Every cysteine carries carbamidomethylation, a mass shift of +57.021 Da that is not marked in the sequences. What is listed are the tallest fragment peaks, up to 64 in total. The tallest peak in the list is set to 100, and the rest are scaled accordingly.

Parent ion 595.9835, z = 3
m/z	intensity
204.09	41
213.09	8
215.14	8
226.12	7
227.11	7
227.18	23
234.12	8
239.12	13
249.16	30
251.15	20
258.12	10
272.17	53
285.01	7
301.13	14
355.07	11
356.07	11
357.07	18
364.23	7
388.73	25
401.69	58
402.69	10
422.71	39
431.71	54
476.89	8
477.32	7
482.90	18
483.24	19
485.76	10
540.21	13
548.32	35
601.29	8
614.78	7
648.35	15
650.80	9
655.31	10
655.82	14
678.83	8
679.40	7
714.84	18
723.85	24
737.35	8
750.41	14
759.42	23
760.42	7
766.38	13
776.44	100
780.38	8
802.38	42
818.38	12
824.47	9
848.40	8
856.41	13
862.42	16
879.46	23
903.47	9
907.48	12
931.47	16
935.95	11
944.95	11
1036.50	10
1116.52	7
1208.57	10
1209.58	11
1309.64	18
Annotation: 679.40 y5, 776.44 y6, 388.73 y6^2+, 907.48 y7, 1036.50 y8, 1208.57 y10, 1309.64 y11, 655.31 y11^2+, 723.85 y12^2+, 482.90 y12^3+, 780.38 y13^2+, 227.18 b2, 477.32 b4, 750.41 b7, 879.46 b8, 759.42 y6-17, 714.84 y12-18^2+, 364.23 internal LLH, 483.24 y12^3+ iso1, 655.82 y11^2+ iso1, 1209.58 y10 iso1
Best match: ILLHTGDEMPVRYNK, 0.99
Modifications: none
Formula: C79H128N22O23S
Mass error: +2.4 ppm
Explained intensity: 36%
Bond coverage: 8 of 14
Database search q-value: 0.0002
Protein match: Basic juvenile hormone-suppressible protein 1 (LOC113509921, A0A6J1WF64)
Precursor neutral mass: 1784.929 Da

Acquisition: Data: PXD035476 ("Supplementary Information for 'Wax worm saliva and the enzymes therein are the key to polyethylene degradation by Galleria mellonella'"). Sample source (organism): Galleria mellonella. The sample: material: saliva; time: larva; medium: beeswax. Proteins were cut into peptides with trypsin. The measurements were made on Q Exactive HF.